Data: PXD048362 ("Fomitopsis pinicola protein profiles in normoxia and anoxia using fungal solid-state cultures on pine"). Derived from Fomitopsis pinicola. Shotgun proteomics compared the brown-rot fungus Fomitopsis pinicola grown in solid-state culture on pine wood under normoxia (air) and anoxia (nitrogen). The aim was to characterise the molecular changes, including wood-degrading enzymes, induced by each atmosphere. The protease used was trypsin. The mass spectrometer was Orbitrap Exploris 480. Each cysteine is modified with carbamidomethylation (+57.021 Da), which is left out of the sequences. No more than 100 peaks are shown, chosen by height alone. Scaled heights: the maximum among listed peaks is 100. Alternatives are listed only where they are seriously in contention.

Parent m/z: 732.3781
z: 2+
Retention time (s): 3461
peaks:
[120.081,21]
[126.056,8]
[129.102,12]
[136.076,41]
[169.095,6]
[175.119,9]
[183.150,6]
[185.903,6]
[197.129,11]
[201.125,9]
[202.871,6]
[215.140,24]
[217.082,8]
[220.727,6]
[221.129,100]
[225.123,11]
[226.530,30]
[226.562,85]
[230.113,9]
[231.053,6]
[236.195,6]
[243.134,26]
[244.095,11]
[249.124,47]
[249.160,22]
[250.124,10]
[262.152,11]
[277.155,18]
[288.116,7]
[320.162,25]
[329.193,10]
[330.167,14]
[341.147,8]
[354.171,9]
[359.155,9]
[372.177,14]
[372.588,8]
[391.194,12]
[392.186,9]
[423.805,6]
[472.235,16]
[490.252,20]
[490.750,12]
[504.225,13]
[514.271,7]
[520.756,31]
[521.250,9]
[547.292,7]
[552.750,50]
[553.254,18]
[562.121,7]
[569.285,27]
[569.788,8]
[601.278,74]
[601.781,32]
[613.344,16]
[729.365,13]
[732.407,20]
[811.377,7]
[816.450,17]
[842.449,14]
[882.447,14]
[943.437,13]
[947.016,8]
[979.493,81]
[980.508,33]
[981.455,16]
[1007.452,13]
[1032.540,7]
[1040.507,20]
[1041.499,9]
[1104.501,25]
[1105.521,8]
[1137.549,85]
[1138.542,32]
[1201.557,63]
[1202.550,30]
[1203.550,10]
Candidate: ELELPGPDGQVPGR
Confidence in the match: 0.99
Calculated monoisotopic mass: 1462.7416 Da
Matched intensity: 15%
Cleavages seen: 7 of 13
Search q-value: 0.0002
Precursor neutral mass: 1462.742 Da
Stretches of unproven order: E1-L2, G6-D8, G9-V11, P12-G13
Annotated peaks:
ion	m/z
y1	175.119
y3	329.193
y6	613.344
y9	882.447
y10	979.493
y10++	490.252
b2	243.134
b3	372.177
b2-H2O	225.123
a2	215.140
y10++ iso1	490.750
Probable co-eluting peptide: TFAATDIYLPPPM(+15.99)EKDESR [z=3] - b2 249.124, y2 262.152, b3 320.162, y3 391.194, y8 1007.452, y9 1104.501, y10 1201.557